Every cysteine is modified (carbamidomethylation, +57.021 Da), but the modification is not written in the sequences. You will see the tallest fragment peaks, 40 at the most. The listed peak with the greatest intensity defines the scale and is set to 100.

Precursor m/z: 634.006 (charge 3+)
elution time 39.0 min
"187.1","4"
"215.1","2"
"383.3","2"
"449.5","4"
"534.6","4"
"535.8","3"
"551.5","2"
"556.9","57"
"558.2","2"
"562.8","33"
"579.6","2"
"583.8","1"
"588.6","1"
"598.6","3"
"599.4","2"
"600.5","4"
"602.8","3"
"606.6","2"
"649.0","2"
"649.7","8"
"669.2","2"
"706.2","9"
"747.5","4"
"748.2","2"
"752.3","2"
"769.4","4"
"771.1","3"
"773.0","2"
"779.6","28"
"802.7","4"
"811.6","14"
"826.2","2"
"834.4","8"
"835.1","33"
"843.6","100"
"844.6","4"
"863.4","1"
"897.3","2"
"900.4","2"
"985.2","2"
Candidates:
- TIQM(+15.99)LTEAVKEGSLHAR: almost certain
Elemental formula: C80H138N24O27S
Monoisotopic mass: 1898.9884 Da
Intensity explained: 56%
Bond coverage: 8 of 16
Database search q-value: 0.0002
Protein: Ryanodine receptor 2 (Ryr2, E9Q401)
Protein's organism: Mus musculus
Residues whose order the peaks leave open: T6-E7, A8-V9, E11-R17
What each peak is: 187.1 a2 | 215.1 b2 | 449.5 y8(2+) | 534.6 y10(2+) | 562.8 y15(3+) | 600.5 y16(3+) | 649.7 y12(2+) | 706.2 y13(2+) | 769.4 y7 | 779.6 y14(2+) | 834.4 y15-H2O(2+) | 843.6 y15(2+)

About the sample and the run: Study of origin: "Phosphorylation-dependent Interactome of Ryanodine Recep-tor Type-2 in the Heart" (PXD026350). Species sampled: Mus musculus. Sample conditions: material: heart ventricle lysate. Digestion was done with trypsin. Peptides were fragmented with CID and the spectra were recorded on LTQ Orbitrap Discovery. Fragment m/z values are accurate only to about 0.5.